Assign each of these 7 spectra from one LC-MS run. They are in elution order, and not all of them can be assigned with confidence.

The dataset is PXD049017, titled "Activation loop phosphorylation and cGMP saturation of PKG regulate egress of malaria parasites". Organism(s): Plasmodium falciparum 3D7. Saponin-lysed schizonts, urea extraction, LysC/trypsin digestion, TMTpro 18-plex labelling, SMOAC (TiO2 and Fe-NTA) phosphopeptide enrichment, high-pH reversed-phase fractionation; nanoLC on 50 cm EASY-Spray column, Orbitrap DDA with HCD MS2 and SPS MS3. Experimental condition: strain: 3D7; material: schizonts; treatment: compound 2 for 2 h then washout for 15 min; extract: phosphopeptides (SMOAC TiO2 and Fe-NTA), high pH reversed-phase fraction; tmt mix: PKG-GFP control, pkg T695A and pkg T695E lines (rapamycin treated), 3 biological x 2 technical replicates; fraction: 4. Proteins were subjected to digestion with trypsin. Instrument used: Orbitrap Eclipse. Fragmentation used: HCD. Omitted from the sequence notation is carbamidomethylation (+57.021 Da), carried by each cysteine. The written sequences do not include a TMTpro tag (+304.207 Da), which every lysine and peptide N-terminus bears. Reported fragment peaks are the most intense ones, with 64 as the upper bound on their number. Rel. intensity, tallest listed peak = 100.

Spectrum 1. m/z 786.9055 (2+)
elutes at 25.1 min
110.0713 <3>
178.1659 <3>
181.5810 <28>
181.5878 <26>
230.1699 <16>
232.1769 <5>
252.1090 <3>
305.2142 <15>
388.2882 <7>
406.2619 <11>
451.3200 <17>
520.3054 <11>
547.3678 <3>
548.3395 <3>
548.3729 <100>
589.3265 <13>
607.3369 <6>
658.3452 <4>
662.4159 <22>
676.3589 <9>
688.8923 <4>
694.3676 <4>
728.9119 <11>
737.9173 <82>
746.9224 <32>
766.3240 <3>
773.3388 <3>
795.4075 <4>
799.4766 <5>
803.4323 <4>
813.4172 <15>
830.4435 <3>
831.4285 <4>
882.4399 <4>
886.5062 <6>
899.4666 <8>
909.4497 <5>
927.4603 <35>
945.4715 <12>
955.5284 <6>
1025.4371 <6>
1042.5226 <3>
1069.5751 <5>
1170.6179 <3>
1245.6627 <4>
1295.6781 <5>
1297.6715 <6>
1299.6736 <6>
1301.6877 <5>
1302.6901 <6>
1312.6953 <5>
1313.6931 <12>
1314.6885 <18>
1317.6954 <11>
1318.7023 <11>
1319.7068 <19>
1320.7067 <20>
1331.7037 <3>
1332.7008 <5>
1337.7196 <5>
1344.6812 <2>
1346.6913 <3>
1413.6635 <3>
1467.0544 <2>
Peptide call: TNS(+79.97)SHNPK (60%); TNSS(+79.97)HNPK (35%)
The site of the modification is ambiguous.
Protein match: CTP synthase (PF3D7_1410200, Q8ILZ3) | Measured neutral mass: 1571.796 Da
Peaks accounted for for the leading candidate:
110.0713 <3> (Imm-H)
178.1659 <3> (unknown)
181.5810 <28> (unknown)
181.5878 <26> (unknown)
230.1699 <16> (unknown)
232.1769 <5> (unknown)
252.1090 <3> (HN internal)
305.2142 <15> (tag ion)
388.2882 <7> (unknown)
406.2619 <11> (b1)
451.3200 <17> (y1)
520.3054 <11> (b2)
547.3678 <3> (unknown)
548.3395 <3> (unknown)
548.3729 <100> (y2)
589.3265 <13> (b3-H3PO4)
607.3369 <6> (unknown)
658.3452 <4> (unknown)
662.4159 <22> (y3)
676.3589 <9> (b4-H3PO4)
688.8923 <4> (unknown)
694.3676 <4> (unknown)
728.9119 <11> (unknown)
737.9173 <82> (precursor-H3PO4 2+)
746.9224 <32> (unknown)
766.3240 <3> (unknown)
773.3388 <3> (unknown)
795.4075 <4> (unknown)
799.4766 <5> (y4)
803.4323 <4> (unknown)
813.4172 <15> (b5-H3PO4)
830.4435 <3> (unknown)
831.4285 <4> (unknown)
882.4399 <4> (unknown)
886.5062 <6> (y5)
899.4666 <8> (unknown)
909.4497 <5> (unknown)
927.4603 <35> (b6-H3PO4)
945.4715 <12> (unknown)
955.5284 <6> (y6-H3PO4)
1025.4371 <6> (b6)
1042.5226 <3> (unknown)
1069.5751 <5> (y7-H3PO4)
1170.6179 <3> (unknown)
1245.6627 <4> (unknown)
1295.6781 <5> (unknown)
1297.6715 <6> (unknown)
1299.6736 <6> (unknown)
1301.6877 <5> (unknown)
1302.6901 <6> (unknown)
1312.6953 <5> (unknown)
1313.6931 <12> (unknown)
1314.6885 <18> (unknown)
1317.6954 <11> (unknown)
1318.7023 <11> (unknown)
1319.7068 <19> (unknown)
1320.7067 <20> (unknown)
1331.7037 <3> (unknown)
1332.7008 <5> (unknown)
1337.7196 <5> (unknown)
1344.6812 <2> (unknown)
1346.6913 <3> (unknown)
1413.6635 <3> (unknown)
1467.0544 <2> (unknown)

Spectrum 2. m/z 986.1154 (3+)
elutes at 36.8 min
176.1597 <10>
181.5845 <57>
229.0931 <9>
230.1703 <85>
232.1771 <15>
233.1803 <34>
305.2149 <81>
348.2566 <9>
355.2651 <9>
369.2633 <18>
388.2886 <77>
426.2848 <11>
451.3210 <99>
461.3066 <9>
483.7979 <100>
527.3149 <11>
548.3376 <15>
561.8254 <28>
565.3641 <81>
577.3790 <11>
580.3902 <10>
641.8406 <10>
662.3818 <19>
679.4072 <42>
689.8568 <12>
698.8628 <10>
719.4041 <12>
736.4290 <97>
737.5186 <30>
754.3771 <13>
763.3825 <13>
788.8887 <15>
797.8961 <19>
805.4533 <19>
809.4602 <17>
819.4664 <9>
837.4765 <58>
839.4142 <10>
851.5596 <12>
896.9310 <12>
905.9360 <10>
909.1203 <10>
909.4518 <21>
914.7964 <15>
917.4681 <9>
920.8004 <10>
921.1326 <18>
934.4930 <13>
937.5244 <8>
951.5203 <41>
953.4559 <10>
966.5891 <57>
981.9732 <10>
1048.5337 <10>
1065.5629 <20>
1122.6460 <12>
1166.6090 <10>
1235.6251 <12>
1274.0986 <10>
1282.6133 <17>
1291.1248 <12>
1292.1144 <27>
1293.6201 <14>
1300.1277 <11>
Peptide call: KNDSS(+79.97)CNES(+79.97)TNNTGNNK (90%)
Elemental formula: C93[13C]21H191N29[15N]6O49P2S | Protein match: ethanolamine-phosphate cytidylyltransferase (PF3D7_1347700, Q8IDM2) | Measured neutral mass: 2955.324 Da
Peaks accounted for:
176.1597 <10> (unknown)
181.5845 <57> (unknown)
229.0931 <9> (NN internal)
230.1703 <85> (unknown)
232.1771 <15> (unknown)
233.1803 <34> (unknown)
305.2149 <81> (tag ion)
348.2566 <9> (unknown)
355.2651 <9> (unknown)
369.2633 <18> (b1 2+)
388.2886 <77> (unknown)
426.2848 <11> (b2 2+)
451.3210 <99> (y1)
461.3066 <9> (unknown)
483.7979 <100> (b3 2+)
527.3149 <11> (b4 2+)
548.3376 <15> (y2-NH3)
561.8254 <28> (b5-H3PO4 2+)
565.3641 <81> (y2)
577.3790 <11> (unknown)
580.3902 <10> (unknown)
641.8406 <10> (b6-H3PO4 2+)
662.3818 <19> (y3-NH3)
679.4072 <42> (y3)
689.8568 <12> (unknown)
698.8628 <10> (b7-H3PO4 2+)
719.4041 <12> (y4-NH3)
736.4290 <97> (y4)
737.5186 <30> (b1)
754.3771 <13> (unknown)
763.3825 <13> (b8-H3PO4 2+)
788.8887 <15> (unknown)
797.8961 <19> (unknown)
805.4533 <19> (unknown)
809.4602 <17> (unknown)
819.4664 <9> (y5-H2O)
837.4765 <58> (y5)
839.4142 <10> (unknown)
851.5596 <12> (b2)
896.9310 <12> (unknown)
905.9360 <10> (unknown)
909.1203 <10> (unknown)
909.4518 <21> (unknown)
914.7964 <15> (unknown)
917.4681 <9> (unknown)
920.8004 <10> (unknown)
921.1326 <18> (unknown)
934.4930 <13> (y6-NH3)
937.5244 <8> (unknown)
951.5203 <41> (y6)
953.4559 <10> (precursor-H3PO4 3+)
966.5891 <57> (b3)
981.9732 <10> (unknown)
1048.5337 <10> (y7-NH3)
1065.5629 <20> (y7)
1122.6460 <12> (b5-H3PO4)
1166.6090 <10> (y8)
1235.6251 <12> (y9-H3PO4)
1274.0986 <10> (unknown)
1282.6133 <17> (unknown)
1291.1248 <12> (unknown)
1292.1144 <27> (unknown)
1293.6201 <14> (unknown)
1300.1277 <11> (unknown)

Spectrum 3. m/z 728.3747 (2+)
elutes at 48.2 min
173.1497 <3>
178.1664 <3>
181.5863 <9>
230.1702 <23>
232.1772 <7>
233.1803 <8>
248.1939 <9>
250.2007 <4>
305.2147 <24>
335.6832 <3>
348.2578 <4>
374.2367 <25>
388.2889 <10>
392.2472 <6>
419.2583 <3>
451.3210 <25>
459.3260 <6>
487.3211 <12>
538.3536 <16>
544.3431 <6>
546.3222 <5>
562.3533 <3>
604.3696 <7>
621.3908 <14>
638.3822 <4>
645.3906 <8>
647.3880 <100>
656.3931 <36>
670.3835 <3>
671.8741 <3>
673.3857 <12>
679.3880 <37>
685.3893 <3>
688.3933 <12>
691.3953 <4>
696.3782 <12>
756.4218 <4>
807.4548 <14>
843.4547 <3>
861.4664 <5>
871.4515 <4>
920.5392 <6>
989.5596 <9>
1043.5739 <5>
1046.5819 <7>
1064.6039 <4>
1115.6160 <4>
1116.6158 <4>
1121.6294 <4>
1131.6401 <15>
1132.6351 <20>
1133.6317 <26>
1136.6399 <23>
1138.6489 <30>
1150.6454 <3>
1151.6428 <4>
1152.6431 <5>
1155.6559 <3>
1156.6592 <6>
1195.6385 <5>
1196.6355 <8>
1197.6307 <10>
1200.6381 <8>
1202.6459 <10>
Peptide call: S(+79.97)LGEM(+15.99)SK (99%)
Elemental formula: C46[13C]14H105N10[15N]4O22PS | Protein match: mRNA-decapping enzyme 2, putative (PF3D7_1308900, Q8IEM5) | Measured neutral mass: 1454.735 Da
Peaks accounted for:
173.1497 <3> (unknown)
178.1664 <3> (unknown)
181.5863 <9> (unknown)
230.1702 <23> (unknown)
232.1772 <7> (unknown)
233.1803 <8> (unknown)
248.1939 <9> (unknown)
250.2007 <4> (unknown)
305.2147 <24> (tag ion)
335.6832 <3> (unknown)
348.2578 <4> (unknown)
374.2367 <25> (unknown)
388.2889 <10> (unknown)
392.2472 <6> (unknown)
419.2583 <3> (unknown)
451.3210 <25> (y1)
459.3260 <6> (unknown)
487.3211 <12> (b2-H3PO4)
538.3536 <16> (y2)
544.3431 <6> (b3-H3PO4)
546.3222 <5> (unknown)
562.3533 <3> (unknown)
604.3696 <7> (unknown)
621.3908 <14> (y3-CH4SO)
638.3822 <4> (unknown)
645.3906 <8> (unknown)
647.3880 <100> (unknown)
656.3931 <36> (unknown)
670.3835 <3> (unknown)
671.8741 <3> (unknown)
673.3857 <12> (b4-H3PO4)
679.3880 <37> (precursor-H3PO4 2+)
685.3893 <3> (y3)
688.3933 <12> (unknown)
691.3953 <4> (unknown)
696.3782 <12> (precursor-CH4SO 2+)
756.4218 <4> (unknown)
807.4548 <14> (y5-CH4SO)
843.4547 <3> (unknown)
861.4664 <5> (unknown)
871.4515 <4> (y5)
920.5392 <6> (y6-CH4SO)
989.5596 <9> (unknown)
1043.5739 <5> (unknown)
1046.5819 <7> (unknown)
1064.6039 <4> (unknown)
1115.6160 <4> (unknown)
1116.6158 <4> (unknown)
1121.6294 <4> (unknown)
1131.6401 <15> (unknown)
1132.6351 <20> (unknown)
1133.6317 <26> (unknown)
1136.6399 <23> (unknown)
1138.6489 <30> (unknown)
1150.6454 <3> (unknown)
1151.6428 <4> (unknown)
1152.6431 <5> (unknown)
1155.6559 <3> (unknown)
1156.6592 <6> (unknown)
1195.6385 <5> (unknown)
1196.6355 <8> (unknown)
1197.6307 <10> (unknown)
1200.6381 <8> (unknown)
1202.6459 <10> (unknown)

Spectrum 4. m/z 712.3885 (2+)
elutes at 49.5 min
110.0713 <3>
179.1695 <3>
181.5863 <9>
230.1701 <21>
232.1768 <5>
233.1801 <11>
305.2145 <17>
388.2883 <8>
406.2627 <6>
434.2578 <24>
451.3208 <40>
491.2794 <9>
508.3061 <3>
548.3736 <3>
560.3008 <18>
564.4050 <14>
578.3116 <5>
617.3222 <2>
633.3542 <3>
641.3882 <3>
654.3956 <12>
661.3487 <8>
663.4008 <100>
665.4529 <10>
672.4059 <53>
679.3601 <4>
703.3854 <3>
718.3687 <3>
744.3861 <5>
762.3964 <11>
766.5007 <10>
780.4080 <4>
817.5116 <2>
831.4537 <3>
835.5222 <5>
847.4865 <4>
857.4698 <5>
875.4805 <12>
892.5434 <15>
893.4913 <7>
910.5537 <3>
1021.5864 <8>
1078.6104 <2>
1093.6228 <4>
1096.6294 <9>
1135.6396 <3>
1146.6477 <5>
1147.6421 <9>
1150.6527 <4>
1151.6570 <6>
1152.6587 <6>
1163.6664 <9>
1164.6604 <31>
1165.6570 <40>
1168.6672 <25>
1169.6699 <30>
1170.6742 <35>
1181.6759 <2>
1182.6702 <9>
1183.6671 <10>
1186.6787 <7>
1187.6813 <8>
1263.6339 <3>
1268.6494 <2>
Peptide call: EGS(+79.97)TTLK (75%); EGST(+79.97)TLK (20%)
The site of the modification is ambiguous.
Protein match: Protein kinase domain-containing protein (PF3D7_1321100, C0H5C8) | Measured neutral mass: 1422.762 Da
Peaks accounted for for the leading candidate:
110.0713 <3> (unknown)
179.1695 <3> (unknown)
181.5863 <9> (unknown)
230.1701 <21> (unknown)
232.1768 <5> (unknown)
233.1801 <11> (unknown)
305.2145 <17> (tag ion)
388.2883 <8> (unknown)
406.2627 <6> (a1)
434.2578 <24> (b1)
451.3208 <40> (y1)
491.2794 <9> (b2)
508.3061 <3> (unknown)
548.3736 <3> (unknown)
560.3008 <18> (b3-H3PO4)
564.4050 <14> (y2)
578.3116 <5> (unknown)
617.3222 <2> (unknown)
633.3542 <3> (unknown)
641.3882 <3> (unknown)
654.3956 <12> (unknown)
661.3487 <8> (b4-H3PO4)
663.4008 <100> (precursor-H3PO4 2+)
665.4529 <10> (y3)
672.4059 <53> (unknown)
679.3601 <4> (unknown)
703.3854 <3> (precursor-H2O 2+)
718.3687 <3> (unknown)
744.3861 <5> (unknown)
762.3964 <11> (b5-H3PO4)
766.5007 <10> (y4)
780.4080 <4> (unknown)
817.5116 <2> (unknown)
831.4537 <3> (unknown)
835.5222 <5> (y5-H3PO4)
847.4865 <4> (unknown)
857.4698 <5> (unknown)
875.4805 <12> (b6-H3PO4)
892.5434 <15> (y6-H3PO4)
893.4913 <7> (unknown)
910.5537 <3> (unknown)
1021.5864 <8> (unknown)
1078.6104 <2> (unknown)
1093.6228 <4> (unknown)
1096.6294 <9> (unknown)
1135.6396 <3> (unknown)
1146.6477 <5> (unknown)
1147.6421 <9> (unknown)
1150.6527 <4> (unknown)
1151.6570 <6> (unknown)
1152.6587 <6> (unknown)
1163.6664 <9> (unknown)
1164.6604 <31> (unknown)
1165.6570 <40> (unknown)
1168.6672 <25> (unknown)
1169.6699 <30> (unknown)
1170.6742 <35> (unknown)
1181.6759 <2> (unknown)
1182.6702 <9> (unknown)
1183.6671 <10> (unknown)
1186.6787 <7> (unknown)
1187.6813 <8> (unknown)
1263.6339 <3> (unknown)
1268.6494 <2> (unknown)

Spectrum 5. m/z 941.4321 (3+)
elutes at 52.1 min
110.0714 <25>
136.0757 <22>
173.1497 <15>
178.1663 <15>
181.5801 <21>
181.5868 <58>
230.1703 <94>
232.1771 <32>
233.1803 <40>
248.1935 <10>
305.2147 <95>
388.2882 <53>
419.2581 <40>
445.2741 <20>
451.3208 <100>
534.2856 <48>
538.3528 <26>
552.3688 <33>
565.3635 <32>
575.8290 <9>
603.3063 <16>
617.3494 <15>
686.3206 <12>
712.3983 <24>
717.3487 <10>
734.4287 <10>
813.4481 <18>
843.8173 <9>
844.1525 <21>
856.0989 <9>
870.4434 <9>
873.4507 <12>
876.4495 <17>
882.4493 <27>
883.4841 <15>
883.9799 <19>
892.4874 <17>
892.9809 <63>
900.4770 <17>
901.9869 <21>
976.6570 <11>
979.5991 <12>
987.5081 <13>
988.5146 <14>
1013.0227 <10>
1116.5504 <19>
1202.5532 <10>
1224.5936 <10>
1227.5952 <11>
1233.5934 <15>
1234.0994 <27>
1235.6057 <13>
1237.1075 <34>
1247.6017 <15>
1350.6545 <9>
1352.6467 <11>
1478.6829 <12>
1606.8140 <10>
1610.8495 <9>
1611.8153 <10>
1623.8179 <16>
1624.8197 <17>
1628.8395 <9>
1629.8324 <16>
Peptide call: NDS(+79.97)NKTY(+79.97)DESSTCTK (50%); NDS(+79.97)NKT(+79.97)YDESSTCTK (40%)
The site of the modification is ambiguous.
Protein match: Myosin F, putative (PF3D7_1329100, Q8IE50) | Measured neutral mass: 2821.274 Da
Peaks accounted for for the leading candidate:
110.0714 <25> (unknown)
136.0757 <22> (Imm-Y)
173.1497 <15> (unknown)
178.1663 <15> (unknown)
181.5801 <21> (unknown)
181.5868 <58> (unknown)
230.1703 <94> (unknown)
232.1771 <32> (unknown)
233.1803 <40> (unknown)
248.1935 <10> (unknown)
305.2147 <95> (tag ion)
388.2882 <53> (unknown)
419.2581 <40> (b1)
445.2741 <20> (unknown)
451.3208 <100> (y1)
534.2856 <48> (b2)
538.3528 <26> (unknown)
552.3688 <33> (y2)
565.3635 <32> (unknown)
575.8290 <9> (unknown)
603.3063 <16> (b3-H3PO4)
617.3494 <15> (unknown)
686.3206 <12> (unknown)
712.3983 <24> (y3)
717.3487 <10> (b4-H3PO4)
734.4287 <10> (unknown)
813.4481 <18> (y4)
843.8173 <9> (unknown)
844.1525 <21> (unknown)
856.0989 <9> (unknown)
870.4434 <9> (unknown)
873.4507 <12> (unknown)
876.4495 <17> (unknown)
882.4493 <27> (unknown)
883.4841 <15> (unknown)
883.9799 <19> (unknown)
892.4874 <17> (unknown)
892.9809 <63> (unknown)
900.4770 <17> (y5)
901.9869 <21> (unknown)
976.6570 <11> (unknown)
979.5991 <12> (unknown)
987.5081 <13> (y6)
988.5146 <14> (y6 isotope)
1013.0227 <10> (unknown)
1116.5504 <19> (y7)
1202.5532 <10> (unknown)
1224.5936 <10> (unknown)
1227.5952 <11> (unknown)
1233.5934 <15> (unknown)
1234.0994 <27> (unknown)
1235.6057 <13> (unknown)
1237.1075 <34> (unknown)
1247.6017 <15> (unknown)
1350.6545 <9> (unknown)
1352.6467 <11> (unknown)
1478.6829 <12> (unknown)
1606.8140 <10> (unknown)
1610.8495 <9> (unknown)
1611.8153 <10> (unknown)
1623.8179 <16> (unknown)
1624.8197 <17> (unknown)
1628.8395 <9> (unknown)
1629.8324 <16> (unknown)

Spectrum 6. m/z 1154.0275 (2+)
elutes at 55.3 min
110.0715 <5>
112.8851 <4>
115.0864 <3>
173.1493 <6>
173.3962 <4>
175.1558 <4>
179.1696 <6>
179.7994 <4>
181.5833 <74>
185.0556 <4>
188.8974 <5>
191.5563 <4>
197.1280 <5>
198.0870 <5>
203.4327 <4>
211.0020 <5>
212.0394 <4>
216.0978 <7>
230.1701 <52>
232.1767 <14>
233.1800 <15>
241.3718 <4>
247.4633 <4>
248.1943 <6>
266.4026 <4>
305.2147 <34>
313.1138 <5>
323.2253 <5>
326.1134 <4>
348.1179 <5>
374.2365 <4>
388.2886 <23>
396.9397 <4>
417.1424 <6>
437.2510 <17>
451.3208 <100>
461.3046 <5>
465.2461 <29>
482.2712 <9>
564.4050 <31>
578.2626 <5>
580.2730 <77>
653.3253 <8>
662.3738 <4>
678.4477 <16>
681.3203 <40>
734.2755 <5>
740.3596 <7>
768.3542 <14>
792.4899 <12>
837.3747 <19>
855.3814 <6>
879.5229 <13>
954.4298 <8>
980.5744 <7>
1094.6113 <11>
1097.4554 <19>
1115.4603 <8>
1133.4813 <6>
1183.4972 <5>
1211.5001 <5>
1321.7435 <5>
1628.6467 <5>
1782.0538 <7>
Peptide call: CDTSS(+79.97)YDNTSNNIK (85%); CDTSSY(+79.97)DNTSNNIK (10%)
The site of the modification is ambiguous.
Elemental formula: C79[13C]14H150N21[15N]4O38PS | Protein match: 1-phosphatidylinositol 4-kinase (PF3D7_0509800, Q8I406) | Measured neutral mass: 2306.040 Da
Peaks accounted for for the leading candidate:
110.0715 <5> (unknown)
112.8851 <4> (unknown)
115.0864 <3> (unknown)
173.1493 <6> (unknown)
173.3962 <4> (unknown)
175.1558 <4> (unknown)
179.1696 <6> (unknown)
179.7994 <4> (unknown)
181.5833 <74> (unknown)
185.0556 <4> (unknown)
188.8974 <5> (unknown)
191.5563 <4> (unknown)
197.1280 <5> (unknown)
198.0870 <5> (NT-H2O internal)
203.4327 <4> (unknown)
211.0020 <5> (unknown)
212.0394 <4> (unknown)
216.0978 <7> (NT internal)
230.1701 <52> (unknown)
232.1767 <14> (unknown)
233.1800 <15> (unknown)
241.3718 <4> (unknown)
247.4633 <4> (unknown)
248.1943 <6> (unknown)
266.4026 <4> (unknown)
305.2147 <34> (tag ion)
313.1138 <5> (unknown)
323.2253 <5> (unknown)
326.1134 <4> (unknown)
348.1179 <5> (unknown)
374.2365 <4> (unknown)
388.2886 <23> (unknown)
396.9397 <4> (unknown)
417.1424 <6> (unknown)
437.2510 <17> (a1)
451.3208 <100> (y1)
461.3046 <5> (unknown)
465.2461 <29> (b1)
482.2712 <9> (unknown)
564.4050 <31> (y2)
578.2626 <5> (unknown)
580.2730 <77> (b2)
653.3253 <8> (a3)
662.3738 <4> (unknown)
678.4477 <16> (y3)
681.3203 <40> (b3)
734.2755 <5> (unknown)
740.3596 <7> (a4)
768.3542 <14> (b4)
792.4899 <12> (y4)
837.3747 <19> (b5-H3PO4)
855.3814 <6> (unknown)
879.5229 <13> (y5)
954.4298 <8> (unknown)
980.5744 <7> (y6)
1094.6113 <11> (y7)
1097.4554 <19> (unknown)
1115.4603 <8> (b7-H3PO4)
1133.4813 <6> (unknown)
1183.4972 <5> (unknown)
1211.5001 <5> (unknown)
1321.7435 <5> (unknown)
1628.6467 <5> (unknown)
1782.0538 <7> (unknown)

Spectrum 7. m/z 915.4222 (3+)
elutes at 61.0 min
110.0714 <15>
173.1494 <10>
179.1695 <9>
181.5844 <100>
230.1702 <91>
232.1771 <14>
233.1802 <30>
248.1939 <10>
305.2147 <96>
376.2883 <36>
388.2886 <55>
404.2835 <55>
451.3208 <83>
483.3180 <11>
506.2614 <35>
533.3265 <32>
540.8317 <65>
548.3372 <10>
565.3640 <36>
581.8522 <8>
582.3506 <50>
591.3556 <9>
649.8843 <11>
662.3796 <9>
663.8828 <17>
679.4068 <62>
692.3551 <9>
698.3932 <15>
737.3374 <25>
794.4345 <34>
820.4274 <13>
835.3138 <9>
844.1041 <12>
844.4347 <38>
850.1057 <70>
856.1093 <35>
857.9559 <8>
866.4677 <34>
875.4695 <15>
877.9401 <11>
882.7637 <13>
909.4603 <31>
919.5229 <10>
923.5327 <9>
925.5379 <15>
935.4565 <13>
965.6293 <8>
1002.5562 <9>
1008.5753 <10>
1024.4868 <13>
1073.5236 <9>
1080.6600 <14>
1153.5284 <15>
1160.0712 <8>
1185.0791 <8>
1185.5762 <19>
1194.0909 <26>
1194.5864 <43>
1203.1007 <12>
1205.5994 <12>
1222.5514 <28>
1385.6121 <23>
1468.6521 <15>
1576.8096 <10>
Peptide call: VEKDT(+79.97)YS(+79.97)EDDDNNK (98%)
Elemental formula: C91[13C]21H179N21[15N]6O47P2 | Protein match: Histone deacetylase complex subunit SAP18, putative (PF3D7_0711400, Q8IBX6) | Measured neutral mass: 2743.245 Da
Peaks accounted for:
110.0714 <15> (unknown)
173.1494 <10> (unknown)
179.1695 <9> (unknown)
181.5844 <100> (unknown)
230.1702 <91> (unknown)
232.1771 <14> (unknown)
233.1802 <30> (unknown)
248.1939 <10> (unknown)
305.2147 <96> (tag ion)
376.2883 <36> (a1)
388.2886 <55> (unknown)
404.2835 <55> (b1)
451.3208 <83> (y1)
483.3180 <11> (b3 2+)
506.2614 <35> (unknown)
533.3265 <32> (b2)
540.8317 <65> (b4 2+)
548.3372 <10> (y2-NH3)
565.3640 <36> (y2)
581.8522 <8> (unknown)
582.3506 <50> (b5-H3PO4 2+)
591.3556 <9> (unknown)
649.8843 <11> (unknown)
662.3796 <9> (y3-NH3)
663.8828 <17> (b6-H3PO4 2+)
679.4068 <62> (y3)
692.3551 <9> (unknown)
698.3932 <15> (unknown)
737.3374 <25> (unknown)
794.4345 <34> (y4)
820.4274 <13> (unknown)
835.3138 <9> (unknown)
844.1041 <12> (unknown)
844.4347 <38> (unknown)
850.1057 <70> (unknown)
856.1093 <35> (unknown)
857.9559 <8> (unknown)
866.4677 <34> (unknown)
875.4695 <15> (unknown)
877.9401 <11> (unknown)
882.7637 <13> (precursor-H3PO4 3+)
909.4603 <31> (y5)
919.5229 <10> (unknown)
923.5327 <9> (unknown)
925.5379 <15> (unknown)
935.4565 <13> (unknown)
965.6293 <8> (b3)
1002.5562 <9> (unknown)
1008.5753 <10> (unknown)
1024.4868 <13> (y6)
1073.5236 <9> (unknown)
1080.6600 <14> (b4)
1153.5284 <15> (y7)
1160.0712 <8> (unknown)
1185.0791 <8> (unknown)
1185.5762 <19> (unknown)
1194.0909 <26> (unknown)
1194.5864 <43> (unknown)
1203.1007 <12> (unknown)
1205.5994 <12> (unknown)
1222.5514 <28> (y8-H3PO4)
1385.6121 <23> (y9-H3PO4)
1468.6521 <15> (unknown)
1576.8096 <10> (unknown)